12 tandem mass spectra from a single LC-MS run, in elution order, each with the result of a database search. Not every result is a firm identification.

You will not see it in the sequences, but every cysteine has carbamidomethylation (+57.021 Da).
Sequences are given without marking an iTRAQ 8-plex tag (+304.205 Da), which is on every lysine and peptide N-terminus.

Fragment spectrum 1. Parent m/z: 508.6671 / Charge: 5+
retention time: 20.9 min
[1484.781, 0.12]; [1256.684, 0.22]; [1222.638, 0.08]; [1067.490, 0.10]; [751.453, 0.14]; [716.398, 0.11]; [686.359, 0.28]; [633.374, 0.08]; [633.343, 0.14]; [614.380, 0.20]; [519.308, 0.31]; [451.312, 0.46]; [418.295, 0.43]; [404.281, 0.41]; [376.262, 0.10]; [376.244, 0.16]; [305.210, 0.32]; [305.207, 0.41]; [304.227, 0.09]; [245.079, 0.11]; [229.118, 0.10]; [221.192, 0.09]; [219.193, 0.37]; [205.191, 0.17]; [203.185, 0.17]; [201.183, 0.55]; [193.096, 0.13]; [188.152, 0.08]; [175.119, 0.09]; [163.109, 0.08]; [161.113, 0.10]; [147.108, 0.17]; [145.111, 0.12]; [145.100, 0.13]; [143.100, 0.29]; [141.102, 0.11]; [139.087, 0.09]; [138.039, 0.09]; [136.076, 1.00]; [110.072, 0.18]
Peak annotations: 136.076 = imm Y | 305.210 = tag ion | 404.281 = b1 | 451.312 = y1 | 519.308 = b2 | 633.343 = b3 | 686.359 = y8^2 | 716.398 = b4-H2O | 1256.684 = y7 | 1484.781 = y9
Candidate sequences:
#1 VN(deam)NTTGYIDYDRLEEK - 85%

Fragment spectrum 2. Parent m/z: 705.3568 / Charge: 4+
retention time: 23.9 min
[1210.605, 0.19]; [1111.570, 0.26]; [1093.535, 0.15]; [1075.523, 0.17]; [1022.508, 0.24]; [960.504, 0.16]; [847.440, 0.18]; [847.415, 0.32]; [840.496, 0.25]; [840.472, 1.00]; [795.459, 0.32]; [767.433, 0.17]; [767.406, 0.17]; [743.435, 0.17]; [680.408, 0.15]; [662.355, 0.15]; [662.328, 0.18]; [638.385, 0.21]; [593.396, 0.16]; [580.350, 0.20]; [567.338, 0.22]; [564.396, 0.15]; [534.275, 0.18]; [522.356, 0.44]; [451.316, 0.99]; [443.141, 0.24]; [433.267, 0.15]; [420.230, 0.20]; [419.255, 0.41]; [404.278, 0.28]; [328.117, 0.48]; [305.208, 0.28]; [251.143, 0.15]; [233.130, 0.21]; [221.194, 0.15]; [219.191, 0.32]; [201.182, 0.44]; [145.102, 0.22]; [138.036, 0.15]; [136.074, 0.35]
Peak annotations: 136.074 = imm Y | 305.208 = tag ion | 419.255 = b1 | 443.141 = int(DPDD) | 451.316 = y1 | 534.275 = b2 | 580.350 = y2 | 662.328 = b3 | 743.435 = y3 | 840.472 = y4 | 847.415 = b5 | 960.504 = b6 | 1075.523 = b7
Candidate sequences:
#1 NN(deam)QQGIDPDDVYSQVPYEK - 65%
#2 N(deam)NQQGIDPDDVYSQVPYEK - 35%
The fragments leave the site open.

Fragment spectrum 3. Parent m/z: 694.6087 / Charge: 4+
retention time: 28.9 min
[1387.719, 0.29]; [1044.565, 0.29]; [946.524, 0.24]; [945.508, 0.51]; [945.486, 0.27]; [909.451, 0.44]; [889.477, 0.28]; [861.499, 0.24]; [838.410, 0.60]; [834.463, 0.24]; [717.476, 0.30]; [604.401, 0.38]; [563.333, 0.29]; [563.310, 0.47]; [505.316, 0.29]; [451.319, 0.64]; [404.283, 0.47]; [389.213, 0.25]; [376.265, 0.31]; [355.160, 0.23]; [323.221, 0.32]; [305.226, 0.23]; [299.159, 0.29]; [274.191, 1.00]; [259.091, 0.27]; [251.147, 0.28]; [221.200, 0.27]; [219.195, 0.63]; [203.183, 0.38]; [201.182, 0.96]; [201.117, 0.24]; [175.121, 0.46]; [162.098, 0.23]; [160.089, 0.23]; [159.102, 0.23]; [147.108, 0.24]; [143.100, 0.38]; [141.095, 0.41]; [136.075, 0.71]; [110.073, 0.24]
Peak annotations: 175.121 = y1 | 274.191 = y2 | 389.213 = y3 | 563.310 = b3 | 945.486 = b7 | 1044.565 = b8 | 1387.719 = precursor^2
Candidate sequences:
#1 GNSPVEGVVTLTQDDNGPTTVN(deam)VR via the M+1 peak - 45%
#2 GNSPVEGVVTLTQDDN(deam)GPTTVN(deam)VR - 20%
Either deamidation, or the instrument picked a heavier isotope.

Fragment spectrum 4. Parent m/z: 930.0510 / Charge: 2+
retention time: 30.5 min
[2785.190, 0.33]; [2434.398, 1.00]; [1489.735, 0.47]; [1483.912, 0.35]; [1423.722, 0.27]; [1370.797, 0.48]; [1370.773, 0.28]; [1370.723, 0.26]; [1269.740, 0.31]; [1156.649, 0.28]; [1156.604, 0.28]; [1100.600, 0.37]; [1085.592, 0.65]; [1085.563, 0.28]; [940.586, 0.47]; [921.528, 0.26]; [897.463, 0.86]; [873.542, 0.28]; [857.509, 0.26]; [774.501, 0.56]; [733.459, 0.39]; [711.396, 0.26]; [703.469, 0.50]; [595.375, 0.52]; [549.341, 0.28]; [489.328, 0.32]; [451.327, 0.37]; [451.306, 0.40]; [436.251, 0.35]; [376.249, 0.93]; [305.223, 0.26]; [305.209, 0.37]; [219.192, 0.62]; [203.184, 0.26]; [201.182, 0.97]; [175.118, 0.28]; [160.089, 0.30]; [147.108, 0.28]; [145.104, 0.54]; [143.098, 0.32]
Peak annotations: 175.118 = y1 | 305.209 = tag ion | 376.249 = b1 | 489.328 = b2 | 703.469 = b4 | 774.501 = b5 | 921.528 = precursor-NH3^2 | 1085.592 = y11 | 1156.649 = y12 | 1269.740 = y13 | 1370.773 = y14 | 1370.797 = b11
Candidate sequences:
#1 AITLAPN(deam)ATIVAVGSR - 60%

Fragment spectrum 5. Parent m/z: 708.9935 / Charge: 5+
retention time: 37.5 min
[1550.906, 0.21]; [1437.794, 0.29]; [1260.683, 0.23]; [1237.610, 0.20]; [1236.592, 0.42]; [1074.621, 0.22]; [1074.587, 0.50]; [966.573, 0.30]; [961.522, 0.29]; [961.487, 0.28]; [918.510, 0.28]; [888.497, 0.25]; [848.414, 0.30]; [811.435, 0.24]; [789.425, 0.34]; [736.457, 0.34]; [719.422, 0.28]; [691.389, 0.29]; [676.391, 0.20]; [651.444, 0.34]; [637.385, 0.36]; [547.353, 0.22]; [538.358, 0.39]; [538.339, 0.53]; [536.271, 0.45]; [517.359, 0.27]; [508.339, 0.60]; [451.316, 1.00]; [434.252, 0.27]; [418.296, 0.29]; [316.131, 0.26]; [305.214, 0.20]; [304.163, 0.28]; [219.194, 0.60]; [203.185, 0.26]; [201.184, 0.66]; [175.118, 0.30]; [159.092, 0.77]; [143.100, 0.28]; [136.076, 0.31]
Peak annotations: 305.214 = tag ion | 451.316 = y1 | 538.358 = y2 | 651.444 = y3 | 719.422 = b8^2 | 918.510 = b12-H2O^2 | 966.573 = b3 | 1550.906 = b9
Candidate sequences:
#1 NDKPFGLGLSTN(deam)GSSVFGVSASSAISK - 50%
#2 IEECEEIGCYLPRAPILRSLTIDGK - 10%
#3 NDKPFGLGLSTNGSSVFGVSASSAISK via the M+1 peak - 10%

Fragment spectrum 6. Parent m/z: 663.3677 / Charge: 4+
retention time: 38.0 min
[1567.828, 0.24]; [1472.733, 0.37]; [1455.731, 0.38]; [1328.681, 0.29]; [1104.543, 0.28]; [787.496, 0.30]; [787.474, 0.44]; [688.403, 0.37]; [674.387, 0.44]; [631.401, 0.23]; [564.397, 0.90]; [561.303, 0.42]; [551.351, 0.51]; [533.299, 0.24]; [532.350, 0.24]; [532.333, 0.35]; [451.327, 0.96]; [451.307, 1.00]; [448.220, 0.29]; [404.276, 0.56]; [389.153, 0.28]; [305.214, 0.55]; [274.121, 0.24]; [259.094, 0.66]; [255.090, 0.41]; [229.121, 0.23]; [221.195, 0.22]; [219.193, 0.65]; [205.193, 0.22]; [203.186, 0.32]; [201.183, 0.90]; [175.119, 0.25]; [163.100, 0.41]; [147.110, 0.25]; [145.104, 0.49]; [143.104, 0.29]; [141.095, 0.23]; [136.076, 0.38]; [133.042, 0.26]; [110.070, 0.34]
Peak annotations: 110.070 = imm H | 133.042 = imm C(cam) | 404.276 = b1 | 451.307 = y1 | 551.351 = b2 | 564.397 = y2 | 688.403 = b3 | 1328.681 = b9 | 1455.731 = b11-NH3 | 1472.733 = b11 | 1567.828 = b12-H2O
Candidate sequences:
#1 VFHPNINSN(deam)GSICLDILK - 60%
#2 VFHPNIN(deam)SNGSICLDILK - 10%
#3 VFHPN(deam)INSNGSICLDILK - 10%
The fragments leave the site open.

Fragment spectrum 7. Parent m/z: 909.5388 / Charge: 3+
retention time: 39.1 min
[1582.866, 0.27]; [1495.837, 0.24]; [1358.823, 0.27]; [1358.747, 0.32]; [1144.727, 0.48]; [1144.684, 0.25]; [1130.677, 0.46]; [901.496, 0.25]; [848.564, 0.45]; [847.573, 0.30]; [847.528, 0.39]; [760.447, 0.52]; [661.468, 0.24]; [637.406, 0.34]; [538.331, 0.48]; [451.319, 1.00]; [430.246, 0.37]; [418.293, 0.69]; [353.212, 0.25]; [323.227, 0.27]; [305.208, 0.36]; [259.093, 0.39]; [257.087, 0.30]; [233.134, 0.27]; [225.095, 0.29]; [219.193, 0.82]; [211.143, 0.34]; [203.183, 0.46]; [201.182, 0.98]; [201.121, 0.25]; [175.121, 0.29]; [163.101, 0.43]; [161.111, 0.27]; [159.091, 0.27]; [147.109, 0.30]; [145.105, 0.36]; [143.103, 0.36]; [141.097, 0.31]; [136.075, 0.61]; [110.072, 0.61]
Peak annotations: 110.072 = imm H | 418.293 = b1 | 451.319 = y1 | 637.406 = y3 | 760.447 = b5 | 1130.677 = b9 | 1144.727 = y8 | 1495.837 = b12 | 1582.866 = b13
Candidate sequences:
#1 LGGLN(deam)SLLGVEHSPSIPIVSK - 60%

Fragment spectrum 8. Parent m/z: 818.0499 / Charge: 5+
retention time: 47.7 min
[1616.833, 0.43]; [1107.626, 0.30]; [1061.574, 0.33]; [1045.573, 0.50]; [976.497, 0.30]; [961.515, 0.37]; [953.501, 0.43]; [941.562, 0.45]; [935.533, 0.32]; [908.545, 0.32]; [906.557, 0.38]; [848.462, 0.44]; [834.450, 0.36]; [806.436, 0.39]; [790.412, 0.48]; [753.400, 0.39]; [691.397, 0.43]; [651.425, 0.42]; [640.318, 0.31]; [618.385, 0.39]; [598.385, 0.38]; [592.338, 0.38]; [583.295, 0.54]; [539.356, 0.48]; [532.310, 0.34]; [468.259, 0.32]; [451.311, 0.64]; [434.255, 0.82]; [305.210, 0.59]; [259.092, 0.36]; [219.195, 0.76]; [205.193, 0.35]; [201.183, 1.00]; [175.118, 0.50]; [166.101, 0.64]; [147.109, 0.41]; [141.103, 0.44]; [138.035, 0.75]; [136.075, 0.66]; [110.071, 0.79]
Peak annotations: 175.118 = y1 | 305.210 = tag ion | 790.412 = b4 | 806.436 = b13-NH3^2 | 1045.573 = b6
Candidate sequences:
#1 QNGWRVSLGVGAVPAVLLCVGSLFLEETPNSLIER via the M+1 peak - 35%
#2 Q(deam)NGWRVSLGVGAVPAVLLCVGSLFLEETPNSLIER - 10%
#3 VSRSNPGAWLIIRPDGDGTWKPWGRLEAWR via the M+1 peak - 5%
#4 QN(deam)GWRVSLGVGAVPAVLLCVGSLFLEETPNSLIER - 5%

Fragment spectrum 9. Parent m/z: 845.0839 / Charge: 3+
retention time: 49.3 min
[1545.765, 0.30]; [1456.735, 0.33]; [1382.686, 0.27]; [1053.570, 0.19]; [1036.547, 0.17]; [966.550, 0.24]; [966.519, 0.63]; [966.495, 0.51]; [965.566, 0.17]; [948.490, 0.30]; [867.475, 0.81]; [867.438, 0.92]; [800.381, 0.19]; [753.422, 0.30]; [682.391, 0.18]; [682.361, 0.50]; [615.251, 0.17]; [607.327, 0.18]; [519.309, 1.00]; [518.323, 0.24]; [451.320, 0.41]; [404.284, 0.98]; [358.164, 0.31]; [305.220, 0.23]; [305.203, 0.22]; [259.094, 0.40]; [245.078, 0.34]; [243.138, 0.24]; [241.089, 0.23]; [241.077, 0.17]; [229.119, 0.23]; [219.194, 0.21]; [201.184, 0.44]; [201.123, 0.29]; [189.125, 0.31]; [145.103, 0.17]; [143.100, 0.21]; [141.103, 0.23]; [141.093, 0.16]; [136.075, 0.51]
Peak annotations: 136.075 = imm Y | 189.125 = y2 | 201.123 = int(LD-CO) | 229.119 = int(LD) | 245.078 = int(DE) | 259.094 = int(EE) | 358.164 = int(LDE) | 404.284 = b1 | 519.309 = b2 | 682.361 = b3 | 753.422 = b4 | 867.438 = b5 | 966.519 = b6 | 1053.570 = b7 | 1382.686 = b10 | 1545.765 = b11
Candidate sequences:
#1 VN(deam)YANVSTNNYALDEIEEVA - 95%

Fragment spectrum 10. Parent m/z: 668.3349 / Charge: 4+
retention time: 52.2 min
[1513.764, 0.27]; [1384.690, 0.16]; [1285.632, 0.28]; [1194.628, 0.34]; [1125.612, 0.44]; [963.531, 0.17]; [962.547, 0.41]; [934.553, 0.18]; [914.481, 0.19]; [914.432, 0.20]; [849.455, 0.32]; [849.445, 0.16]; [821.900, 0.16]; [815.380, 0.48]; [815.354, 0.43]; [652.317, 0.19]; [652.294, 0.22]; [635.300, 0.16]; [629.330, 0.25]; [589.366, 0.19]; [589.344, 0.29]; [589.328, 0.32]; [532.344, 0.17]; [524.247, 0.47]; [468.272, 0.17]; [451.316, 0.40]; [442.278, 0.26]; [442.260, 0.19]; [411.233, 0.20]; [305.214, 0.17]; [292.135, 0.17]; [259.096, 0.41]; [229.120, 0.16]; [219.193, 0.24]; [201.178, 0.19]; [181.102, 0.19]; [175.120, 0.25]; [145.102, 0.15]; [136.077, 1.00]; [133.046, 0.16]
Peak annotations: 136.077 = imm Y | 175.120 = y1 | 229.120 = int(VE) | 305.214 = tag ion | 442.278 = b1 | 524.247 = y4 | 589.344 = b2 | 652.294 = y5 | 815.380 = y6 | 821.900 = b10^2 | 849.455 = b4 | 914.432 = y7 | 934.553 = a5 | 962.547 = b5 | 1125.612 = b6 | 1285.632 = b7 | 1384.690 = b8 | 1513.764 = b9
Candidate sequences:
#1 HFPYIYCVEELVYQGEYR via the M+1 peak - 99%

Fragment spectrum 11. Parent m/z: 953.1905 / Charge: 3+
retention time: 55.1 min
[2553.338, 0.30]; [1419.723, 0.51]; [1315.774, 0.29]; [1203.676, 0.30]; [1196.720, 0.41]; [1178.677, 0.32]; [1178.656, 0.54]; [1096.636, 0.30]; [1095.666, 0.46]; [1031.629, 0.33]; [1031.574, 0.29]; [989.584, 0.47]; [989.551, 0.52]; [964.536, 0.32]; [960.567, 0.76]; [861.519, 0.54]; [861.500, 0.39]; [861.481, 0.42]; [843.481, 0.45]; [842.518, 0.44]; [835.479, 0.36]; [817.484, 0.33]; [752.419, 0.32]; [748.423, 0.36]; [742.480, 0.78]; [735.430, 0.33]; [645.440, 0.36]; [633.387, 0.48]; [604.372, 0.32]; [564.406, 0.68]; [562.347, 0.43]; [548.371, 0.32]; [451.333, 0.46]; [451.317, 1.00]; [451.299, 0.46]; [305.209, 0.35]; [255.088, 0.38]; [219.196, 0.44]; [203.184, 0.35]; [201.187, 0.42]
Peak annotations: 305.209 = tag ion | 451.317 = y1 | 562.347 = b3 | 564.406 = y2 | 633.387 = b4 | 835.479 = b6 | 964.536 = b7-H2O | 989.551 = y5 | 1178.677 = b9-H2O | 1419.723 = y9
Candidate sequences:
#1 TGVATTFLTLQDTDVFYDLK via the M+1 peak - 90%

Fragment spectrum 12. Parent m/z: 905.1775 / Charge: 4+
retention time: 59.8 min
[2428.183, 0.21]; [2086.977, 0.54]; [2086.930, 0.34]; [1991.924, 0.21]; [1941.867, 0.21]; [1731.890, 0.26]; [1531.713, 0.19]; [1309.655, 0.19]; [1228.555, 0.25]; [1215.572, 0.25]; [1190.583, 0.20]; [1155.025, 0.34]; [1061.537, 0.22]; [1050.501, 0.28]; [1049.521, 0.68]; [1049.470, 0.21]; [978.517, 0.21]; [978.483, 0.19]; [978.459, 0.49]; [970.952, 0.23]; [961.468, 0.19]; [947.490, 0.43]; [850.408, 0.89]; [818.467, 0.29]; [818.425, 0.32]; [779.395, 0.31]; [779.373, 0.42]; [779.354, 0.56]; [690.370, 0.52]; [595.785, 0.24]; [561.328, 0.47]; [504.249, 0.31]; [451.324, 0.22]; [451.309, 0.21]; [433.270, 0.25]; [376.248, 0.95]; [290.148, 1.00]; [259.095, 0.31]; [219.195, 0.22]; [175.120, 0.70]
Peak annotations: 175.120 = y1 | 290.148 = y2 | 376.248 = b1 | 433.270 = b2 | 504.249 = y4 | 561.328 = b3 | 690.370 = b4 | 779.373 = y6 | 818.425 = b5 | 850.408 = y7 | 947.490 = b6 | 978.459 = y8 | 1049.521 = y9 | 1061.537 = b7 | 1190.583 = b8 | 1309.655 = y11 | 1531.713 = b12 | 2086.930 = y18
Candidate sequences:
#1 AGQEQENEGGNIFSGFTSEFLAQAFQVDDR, carrying a sodium ion in place of a proton (+21.982 Da) at an undetermined site - 90%

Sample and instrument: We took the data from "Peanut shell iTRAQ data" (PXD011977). The sample material stems from Arachis hypogaea. The sample: run type: fraction series; material: shell; extract: high-pH reversed-phase peptide fraction; itraq channels: mixed treatment conditions. enzyme=trypsin. The data come from TripleTOF 5600.